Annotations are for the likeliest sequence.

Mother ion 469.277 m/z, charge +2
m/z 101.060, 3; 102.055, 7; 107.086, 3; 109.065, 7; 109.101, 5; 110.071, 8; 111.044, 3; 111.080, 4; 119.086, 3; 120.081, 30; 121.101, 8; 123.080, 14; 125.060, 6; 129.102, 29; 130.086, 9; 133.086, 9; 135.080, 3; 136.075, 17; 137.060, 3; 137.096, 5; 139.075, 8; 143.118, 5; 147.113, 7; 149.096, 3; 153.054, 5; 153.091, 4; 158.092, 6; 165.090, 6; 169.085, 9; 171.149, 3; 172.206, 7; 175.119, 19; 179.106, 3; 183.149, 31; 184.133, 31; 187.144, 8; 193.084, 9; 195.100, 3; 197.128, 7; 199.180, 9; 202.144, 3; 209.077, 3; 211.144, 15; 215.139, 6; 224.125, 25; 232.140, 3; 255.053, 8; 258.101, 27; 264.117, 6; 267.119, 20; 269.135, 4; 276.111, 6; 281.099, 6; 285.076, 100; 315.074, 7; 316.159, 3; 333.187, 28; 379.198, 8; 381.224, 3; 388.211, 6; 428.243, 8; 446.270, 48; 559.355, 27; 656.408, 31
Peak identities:
- 175.12: y1+
- 232.14: y2+
- 333.19: y3+
- 446.27: y4+
- 559.36: y5+
- 656.41: y6+
- 379.20: b4+
- 158.09: y1-NH3+
- 316.16: y3-NH3+
Best hit: [Gln->pyro-Glu]-QGIPLITGR (confidence 99%)
Modified residues: cyclisation to pyroglutamate on the N-terminus
Elemental formula: C42H72N12O12
Theoretical neutral mass: 936.5393 Da
Matched intensity: 23%
Bond coverage: 6 of 8
Protein: Cytochrome b559 subunit alpha (psbE, P56779)
Location: 61-69
Neutral mass: 936.539 Da
Stretches of unproven order: Q1-I3

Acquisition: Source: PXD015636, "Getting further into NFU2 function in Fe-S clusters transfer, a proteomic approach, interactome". The specimen is from Arabidopsis thaliana. Experimental condition: material: aerial tissues of seedlings; time: 2 weeks old; extract: anti-GFP co-immunoprecipitation after formaldehyde crosslinking. Cleavage enzyme: trypsin. Instrument: Q Exactive. Fragment m/z values are singly charged equivalents where a charge could be assigned, and as recorded otherwise.